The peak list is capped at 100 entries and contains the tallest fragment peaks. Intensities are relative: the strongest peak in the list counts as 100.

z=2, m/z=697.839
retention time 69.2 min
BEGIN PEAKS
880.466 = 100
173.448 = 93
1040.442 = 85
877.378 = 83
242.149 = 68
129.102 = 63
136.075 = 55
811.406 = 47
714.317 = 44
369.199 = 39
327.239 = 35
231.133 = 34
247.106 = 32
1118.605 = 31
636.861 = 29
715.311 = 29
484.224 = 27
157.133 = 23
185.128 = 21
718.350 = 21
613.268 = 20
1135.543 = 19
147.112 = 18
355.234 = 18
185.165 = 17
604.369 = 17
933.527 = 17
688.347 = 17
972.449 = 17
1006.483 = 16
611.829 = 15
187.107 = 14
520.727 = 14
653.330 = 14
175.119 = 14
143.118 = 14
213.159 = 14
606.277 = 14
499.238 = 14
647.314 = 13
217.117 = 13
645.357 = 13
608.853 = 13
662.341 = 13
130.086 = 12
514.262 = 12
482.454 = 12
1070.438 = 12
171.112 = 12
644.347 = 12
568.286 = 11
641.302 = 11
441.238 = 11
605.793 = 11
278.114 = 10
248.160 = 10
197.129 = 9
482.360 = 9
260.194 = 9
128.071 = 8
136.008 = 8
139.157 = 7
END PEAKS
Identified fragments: imm(Y) (136.075) | a2 (157.133) | y1 (175.119) | b2 (185.128) | b3 (242.149) | a4 (327.239) | b4 (355.234) | y3 (369.199) | y4 (484.224) | y8(2+) (520.727) | y5 (613.268) | y11(2+) (641.302) | y6 (714.317) | y7 (877.378) | y8 (1040.442)
Peptide candidates:
  LAGLYYTEDGHR (0.99)
PTMs: none
Calculated mass: 1393.6626 Da
Share of listed intensity explained: 37%
Cleavages seen: 10 of 11
Protein's organism: Enterocloster hominis
Neutral mass: 1393.663 Da
Stretches of unproven order: G10-H11

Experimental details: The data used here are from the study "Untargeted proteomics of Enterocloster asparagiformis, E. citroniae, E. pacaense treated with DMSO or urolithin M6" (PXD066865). The sample: material: cell lysate; treatment: vehicle (DMSO); time: 4 h. Digestion was done with trypsin. The data come from Orbitrap Fusion.